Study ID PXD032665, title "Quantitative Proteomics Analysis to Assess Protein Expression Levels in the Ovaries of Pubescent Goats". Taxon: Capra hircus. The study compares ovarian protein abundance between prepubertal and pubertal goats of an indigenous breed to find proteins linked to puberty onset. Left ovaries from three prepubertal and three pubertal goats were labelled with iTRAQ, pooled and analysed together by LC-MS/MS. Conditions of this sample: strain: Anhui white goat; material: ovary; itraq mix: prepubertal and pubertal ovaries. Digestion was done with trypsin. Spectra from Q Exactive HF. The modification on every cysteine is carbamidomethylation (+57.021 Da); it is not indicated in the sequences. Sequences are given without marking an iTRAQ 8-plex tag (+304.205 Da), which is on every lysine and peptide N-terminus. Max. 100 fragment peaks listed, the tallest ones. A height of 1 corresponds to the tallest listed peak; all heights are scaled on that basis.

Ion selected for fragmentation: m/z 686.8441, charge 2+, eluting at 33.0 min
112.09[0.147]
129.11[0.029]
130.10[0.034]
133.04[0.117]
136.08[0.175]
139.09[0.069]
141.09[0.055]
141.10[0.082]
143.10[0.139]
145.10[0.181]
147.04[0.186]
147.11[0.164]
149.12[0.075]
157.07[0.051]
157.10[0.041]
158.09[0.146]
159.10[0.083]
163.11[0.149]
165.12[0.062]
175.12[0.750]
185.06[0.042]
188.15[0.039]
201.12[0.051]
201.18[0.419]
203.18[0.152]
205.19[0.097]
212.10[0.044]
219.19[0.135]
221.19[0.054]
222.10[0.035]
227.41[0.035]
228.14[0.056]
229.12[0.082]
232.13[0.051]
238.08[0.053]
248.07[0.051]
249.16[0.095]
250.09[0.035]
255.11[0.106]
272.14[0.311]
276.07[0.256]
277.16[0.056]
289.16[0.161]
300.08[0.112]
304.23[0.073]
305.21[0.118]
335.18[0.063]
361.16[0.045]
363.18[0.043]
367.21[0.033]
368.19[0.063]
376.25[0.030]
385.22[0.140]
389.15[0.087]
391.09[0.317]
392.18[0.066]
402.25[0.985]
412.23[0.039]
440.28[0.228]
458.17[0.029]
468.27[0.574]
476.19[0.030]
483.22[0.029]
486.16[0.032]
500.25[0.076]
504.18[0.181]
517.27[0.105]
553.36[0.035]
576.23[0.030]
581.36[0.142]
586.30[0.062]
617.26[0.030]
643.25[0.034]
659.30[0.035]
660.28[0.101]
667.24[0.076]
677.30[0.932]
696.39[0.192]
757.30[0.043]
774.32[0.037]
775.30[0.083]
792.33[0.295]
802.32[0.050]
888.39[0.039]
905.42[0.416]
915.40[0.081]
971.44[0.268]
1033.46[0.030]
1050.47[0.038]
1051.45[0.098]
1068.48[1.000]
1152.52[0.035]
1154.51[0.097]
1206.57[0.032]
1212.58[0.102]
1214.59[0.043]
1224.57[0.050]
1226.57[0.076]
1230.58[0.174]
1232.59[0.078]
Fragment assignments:
* 112.09 = imm(R-NH3)
* 129.11 = imm(R)
* 133.04 = imm(C(cam))
* 136.08 = imm(Y)
* 158.09 = y1-NH3
* 175.12 = y1
* 201.12 = internal ID-CO
* 228.14 = internal LN
* 229.12 = internal ID
* 248.07 = internal DC-CO
* 272.14 = y2-NH3
* 276.07 = internal DC
* 289.16 = y2
* 385.22 = y3-NH3
* 389.15 = internal IDC
* 391.09 = internal DCD
* 402.25 = y3
* 440.28 = a1
* 468.27 = b1
* 500.25 = y4-NH3
* 504.18 = internal IDCD
* 517.27 = y4
* 553.36 = a2
* 581.36 = b2
* 659.30 = y5-H2O
* 660.28 = y5-NH3
* 677.30 = y5
* 696.39 = b3
* 774.32 = y6-H2O
* 775.30 = y6-NH3
* 792.33 = y6
* 888.39 = y7-NH3
* 905.42 = y7
* 971.44 = b5
Call: YIDCDLNR - confident, 99%
Monoisotopic mass: 1371.6760 Da
Share of listed intensity explained: 56%
Bond coverage: 7 of 7
Protein match: Aspartoacylase (ASPA, A0A452G2W5)
Residues: 64-71
Taxon: Capra hircus
Measured neutral mass: 1371.674 Da